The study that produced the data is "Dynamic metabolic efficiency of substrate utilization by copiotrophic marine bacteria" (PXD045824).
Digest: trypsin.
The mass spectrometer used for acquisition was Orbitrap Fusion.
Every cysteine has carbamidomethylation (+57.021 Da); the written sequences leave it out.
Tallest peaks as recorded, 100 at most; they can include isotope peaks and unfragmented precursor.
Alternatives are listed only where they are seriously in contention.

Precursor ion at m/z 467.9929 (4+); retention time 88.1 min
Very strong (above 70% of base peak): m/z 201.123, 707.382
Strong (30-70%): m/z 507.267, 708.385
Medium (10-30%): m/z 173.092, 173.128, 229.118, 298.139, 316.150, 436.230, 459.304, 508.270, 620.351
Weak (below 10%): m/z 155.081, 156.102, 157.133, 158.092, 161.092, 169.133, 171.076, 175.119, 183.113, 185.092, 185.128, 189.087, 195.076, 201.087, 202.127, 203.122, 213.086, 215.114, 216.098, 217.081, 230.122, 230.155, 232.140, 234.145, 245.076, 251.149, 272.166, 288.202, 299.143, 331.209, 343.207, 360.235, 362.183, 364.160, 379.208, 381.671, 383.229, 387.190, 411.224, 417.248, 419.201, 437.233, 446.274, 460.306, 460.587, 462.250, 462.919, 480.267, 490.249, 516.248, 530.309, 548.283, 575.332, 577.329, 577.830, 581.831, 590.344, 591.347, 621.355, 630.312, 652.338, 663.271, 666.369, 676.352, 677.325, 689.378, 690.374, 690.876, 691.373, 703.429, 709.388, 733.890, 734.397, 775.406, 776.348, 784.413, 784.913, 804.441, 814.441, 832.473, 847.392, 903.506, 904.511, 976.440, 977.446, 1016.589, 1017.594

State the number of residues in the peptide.
17 residues in total.

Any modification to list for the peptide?
None to report.

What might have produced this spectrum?
TAETSPEHLAELMVGRK, probability 0.99

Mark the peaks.
155.08 b2-H2O, 173.09 b2, 230.16 y4++, 343.21 y3-NH3, 360.24 y3, 459.30 y4, 460.31 y4 13C, 460.59 y12+++, 577.33 y10++, 577.83 y10++ 13C, 590.34 y5, 591.35 y5 13C, 690.37 y12++, 690.88 y12++ 13C, 691.37 y12++ 13C2, 703.43 y6, 733.89 y13++, 734.40 y13++ 13C, 775.41 y14-H2O++, 784.41 y14++, 784.91 y14++ 13C, 832.47 y7, 903.51 y8, 904.51 y8 13C, 1016.59 y9, 1017.59 y9 13C
Another precursor seems to contribute: DISLAGFGR (2+), giving 175.12 y1, 229.12 b2, 232.14 y2, 316.15 b3, 379.21 y3, 436.23 y4, 507.27 y5, 620.35 y6, 707.38 y7